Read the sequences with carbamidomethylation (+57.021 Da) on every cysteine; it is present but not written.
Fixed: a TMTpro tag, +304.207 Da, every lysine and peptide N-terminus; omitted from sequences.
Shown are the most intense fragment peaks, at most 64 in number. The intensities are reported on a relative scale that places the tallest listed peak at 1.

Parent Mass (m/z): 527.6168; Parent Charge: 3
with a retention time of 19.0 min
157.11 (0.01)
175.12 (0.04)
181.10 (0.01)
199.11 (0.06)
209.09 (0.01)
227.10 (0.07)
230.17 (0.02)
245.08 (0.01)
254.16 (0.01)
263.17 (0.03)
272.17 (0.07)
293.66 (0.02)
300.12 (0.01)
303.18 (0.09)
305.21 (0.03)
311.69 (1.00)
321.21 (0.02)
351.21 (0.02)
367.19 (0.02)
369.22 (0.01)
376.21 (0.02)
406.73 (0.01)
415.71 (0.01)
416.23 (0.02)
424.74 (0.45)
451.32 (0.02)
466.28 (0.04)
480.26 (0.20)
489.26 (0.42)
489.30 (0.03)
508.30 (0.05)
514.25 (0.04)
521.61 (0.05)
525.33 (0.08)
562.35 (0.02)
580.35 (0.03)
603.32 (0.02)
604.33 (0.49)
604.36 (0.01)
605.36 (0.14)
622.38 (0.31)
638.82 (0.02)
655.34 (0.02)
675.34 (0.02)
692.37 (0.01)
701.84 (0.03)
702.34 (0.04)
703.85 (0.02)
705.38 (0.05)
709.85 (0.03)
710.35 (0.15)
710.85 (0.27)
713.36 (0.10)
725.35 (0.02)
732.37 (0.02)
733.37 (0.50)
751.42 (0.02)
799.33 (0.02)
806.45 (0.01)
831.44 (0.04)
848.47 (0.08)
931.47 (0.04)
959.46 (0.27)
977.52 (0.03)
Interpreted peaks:
| m/z | ion |
|---|---|
| 311.69 | y5(2+) |
| 733.37 | b4 |
| 604.33 | b3 |
| 424.74 | y7(2+) |
| 489.26 | y8(2+) |
| 622.38 | y5 |
| 959.46 | b6 |
| 480.26 | y8-H2O(2+) |
| 605.36 | y5-NH3 |
| 303.18 | y5-NH3(2+) |
| 525.33 | y4 |
| 848.47 | y7 |
| 227.10 | int EP |
| 272.17 | y2 |
| 199.11 | int EP-CO |
| 508.30 | y4-NH3 |
| 705.38 | a4 |
| 521.61 | p-H2O(3+) |
| 175.12 | y1 |
| 831.44 | y7-NH3 |
| 931.47 | a6 |
| 977.52 | y8 |
| 305.21 | cleaved tag |
| 489.30 | b2 |
| 263.17 | y4(2+) |
| 751.42 | y6 |
| 351.21 | int PPR |
| 416.23 | y7-NH3(2+) |
| 655.34 | b9(2+) |
| 376.21 | y6(2+) |
| 245.08 | int DE |
| 157.11 | y1-H2O |
| 209.09 | int EP-H2O |
| 254.16 | y2-H2O |
Candidates: {"PSDEPEPPRPR": "confident, 99%"}
Modifications: only the fixed ones
Molecular formula: C62[13C]7H110N18[15N]2O22
Monoisotopic mass: 1579.8279 Da
Precursor error: +0.4 ppm
Matched intensity: 82%
Protein's organism: Mus musculus

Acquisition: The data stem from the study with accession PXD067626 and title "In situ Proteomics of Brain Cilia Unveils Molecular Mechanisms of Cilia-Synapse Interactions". The sample material stems from Mus musculus. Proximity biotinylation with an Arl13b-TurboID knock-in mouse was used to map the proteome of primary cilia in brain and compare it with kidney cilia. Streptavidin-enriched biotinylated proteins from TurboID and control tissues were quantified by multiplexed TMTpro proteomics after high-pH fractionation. Sample details: extract: streptavidin-enriched biotinylated proteins; fraction: fraction 1. Digest: trypsin. Fragmentation method: HCD.